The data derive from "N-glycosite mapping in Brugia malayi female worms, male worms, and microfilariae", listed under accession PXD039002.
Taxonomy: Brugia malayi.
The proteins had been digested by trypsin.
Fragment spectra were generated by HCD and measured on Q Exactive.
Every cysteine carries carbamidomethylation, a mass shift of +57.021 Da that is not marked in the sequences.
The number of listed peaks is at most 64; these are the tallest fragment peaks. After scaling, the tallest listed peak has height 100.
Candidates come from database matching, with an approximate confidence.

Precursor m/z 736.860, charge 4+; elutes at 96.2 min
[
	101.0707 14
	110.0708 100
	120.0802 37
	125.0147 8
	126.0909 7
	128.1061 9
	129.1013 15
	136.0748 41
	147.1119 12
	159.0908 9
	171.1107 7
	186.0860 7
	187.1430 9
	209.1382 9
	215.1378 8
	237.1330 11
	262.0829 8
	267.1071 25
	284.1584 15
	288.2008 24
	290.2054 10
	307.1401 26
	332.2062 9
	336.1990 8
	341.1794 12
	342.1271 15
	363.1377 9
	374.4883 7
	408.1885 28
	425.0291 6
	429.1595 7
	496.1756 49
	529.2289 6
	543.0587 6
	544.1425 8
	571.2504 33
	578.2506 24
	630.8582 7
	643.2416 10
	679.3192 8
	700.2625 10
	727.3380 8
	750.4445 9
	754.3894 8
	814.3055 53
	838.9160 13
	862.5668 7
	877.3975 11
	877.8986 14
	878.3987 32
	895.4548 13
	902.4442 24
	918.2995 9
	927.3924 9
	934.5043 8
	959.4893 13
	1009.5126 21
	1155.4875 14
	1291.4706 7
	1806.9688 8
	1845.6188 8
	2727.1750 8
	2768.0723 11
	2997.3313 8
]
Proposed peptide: HENDFGNITLTVVHVLPEDSGVYTCK (secure)
Chemical formula: C129H198N34O43S; Share of listed intensity explained: 66%; Bond coverage: 14 of 25; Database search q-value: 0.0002; From protein: Prion-like-, putative (Bma-ketn-1, A0A4E9FQM8); Position in protein: 2779-2804
Peak assignments: 147.1119 [y1], 307.1401 [y2], 408.1885 [y3], 571.2504 [y4], 727.3380 [y6], 1155.4875 [y10], 578.2506 [y10²⁺], 902.4442 [y16²⁺], 1009.5126 [y18²⁺], 267.1071 [b2], 496.1756 [b4], 643.2416 [b5], 700.2625 [b6], 814.3055 [b7], 927.3924 [b8], 838.9160 [b15²⁺], 895.4548 [b16²⁺], 129.1013 [y1-H2O], 363.1377 [b3-H2O], 187.1430 [int(IT-CO)], 209.1382 [int(VH-CO)], 215.1378 [int(IT)], 237.1330 [int(VH)], 262.0829 [int(TC)], 336.1990 [int(VVH)], 342.1271 [int(PED)], 429.1595 [int(PEDS)], 110.0708 [imm. H], 120.0802 [imm. F], 136.0748 [imm. Y]